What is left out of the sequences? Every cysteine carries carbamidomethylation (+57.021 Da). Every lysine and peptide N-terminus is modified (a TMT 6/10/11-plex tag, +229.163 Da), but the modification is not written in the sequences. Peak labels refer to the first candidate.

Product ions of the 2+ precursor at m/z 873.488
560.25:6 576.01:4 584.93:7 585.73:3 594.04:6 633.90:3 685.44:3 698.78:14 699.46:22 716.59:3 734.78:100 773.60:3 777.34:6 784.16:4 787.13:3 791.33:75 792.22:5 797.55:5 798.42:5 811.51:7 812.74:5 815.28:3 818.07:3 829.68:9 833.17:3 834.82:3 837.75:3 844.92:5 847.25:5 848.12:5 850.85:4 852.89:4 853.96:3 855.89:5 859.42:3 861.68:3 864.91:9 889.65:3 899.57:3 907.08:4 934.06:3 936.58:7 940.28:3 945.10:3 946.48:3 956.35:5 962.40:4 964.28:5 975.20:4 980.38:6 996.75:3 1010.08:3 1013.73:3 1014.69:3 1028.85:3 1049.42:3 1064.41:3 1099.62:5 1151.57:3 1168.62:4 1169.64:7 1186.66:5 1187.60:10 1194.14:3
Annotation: 560.25 -> y5 | 791.33 -> y8 +GSS | 811.51 -> b5 | 1099.62 -> b9 | 1186.66 -> b10 +S | 1168.62 -> b10-H2O | 698.78 -> b12^2 or b4 | 734.78 -> b13^2 or y7 | 792.22 -> y8+i
Leading candidate: FHLALSGGSSPIALF
How sure: probable
PTMs: only the fixed ones
Elemental formula: C80[13C]4H129N18[15N]O21
Intensity explained: 47%
Bonds covered: 4 of 14
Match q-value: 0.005
Source protein: GDH/6PGL endoplasmic bifunctional protein (H6pd, A6IUC4)
Position in protein: 591-605
Stretches of unproven order: F1-L5, S6-G7, G8-S9, P11-F15

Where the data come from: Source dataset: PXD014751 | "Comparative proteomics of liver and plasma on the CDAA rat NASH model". The sample originates from Rattus norvegicus. Protease: trypsin. Setup: Orbitrap Fusion Lumos, CID. MS2 resolution: low (0.5 m/z tolerance).